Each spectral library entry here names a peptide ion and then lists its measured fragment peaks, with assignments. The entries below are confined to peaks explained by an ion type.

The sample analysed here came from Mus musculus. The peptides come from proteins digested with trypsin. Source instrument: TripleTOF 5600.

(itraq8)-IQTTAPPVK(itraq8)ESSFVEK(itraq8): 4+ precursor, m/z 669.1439
390.295[13%] "a1"
418.294[100%] "b1"
451.315[27%] "y1"
546.351[50%] "b2"
562.344[13%] "y2-H2O"
580.356[38%] "y2"
629.387[24%] "b3-H2O"
647.409[8%] "b3"
679.434[11%] "y3"
730.443[11%] "b4-H2O"
748.465[12%] "b4"
801.471[17%] "b5-H2O"
819.490[24%] "b5"
826.506[10%] "y4"
879.526[9%] "y10 2+"
1000.578[10%] "y6"
1855.070[61%] "y11"
Chance of being right: 0.99

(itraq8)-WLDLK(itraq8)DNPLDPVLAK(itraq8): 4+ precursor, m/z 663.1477
305.210[56%] "intact tag"
326.170[49%] "internal-PLD"
451.314[85%] "y1"
463.289[22%] "a1"
491.288[74%] "b1"
522.350[100%] "y2"
604.375[24%] "b2"
635.437[85%] "y3"
719.402[74%] "b3"
831.552[37%] "y5"
910.006[26%] "b10 2+"
1264.770[26%] "b5"
1379.794[30%] "b6"
1493.843[70%] "b7"
Chance of being right: 0.99

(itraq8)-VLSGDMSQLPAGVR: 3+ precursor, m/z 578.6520
158.091[22%] "y1-NH3"
175.118[66%] "y1"
305.211[17%] "intact tag"
402.245[15%] "y4"
404.278[87%] "b1"
482.277[20%] "y5-NH3"
499.299[100%] "y5"
517.359[39%] "b2"
612.386[22%] "y6"
740.442[16%] "y7"
776.440[86%] "b5"
827.479[18%] "y8"
Chance of being right: 0.99

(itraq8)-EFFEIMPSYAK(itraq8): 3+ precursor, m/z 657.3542
136.076[21%] "Imm-Y"
434.248[69%] "b1"
451.311[41%] "y1"
522.353[27%] "y2"
553.330[17%] "a2"
581.324[39%] "b2"
685.426[12%] "y3"
728.381[23%] "b3"
772.452[14%] "y4"
857.430[100%] "b4"
869.492[11%] "y5"
970.502[11%] "b5"
Chance of being right: 0.99

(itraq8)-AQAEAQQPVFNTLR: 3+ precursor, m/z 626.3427
158.091[13%] "y1-NH3"
169.132[14%] "internal-PV-CO"
175.120[32%] "y1"
197.127[9%] "internal-PV"
200.104[11%] "internal-QA"
201.086[9%] "internal-AE"
305.212[15%] "intact tag"
376.248[36%] "b1"
503.295[15%] "y4"
504.304[60%] "b2"
575.342[55%] "b3"
650.361[25%] "y5"
704.384[48%] "b4"
749.429[14%] "y6"
775.420[21%] "b5"
846.487[100%] "y7"
903.492[14%] "b6"
974.539[11%] "y8"
Chance of being right: 0.99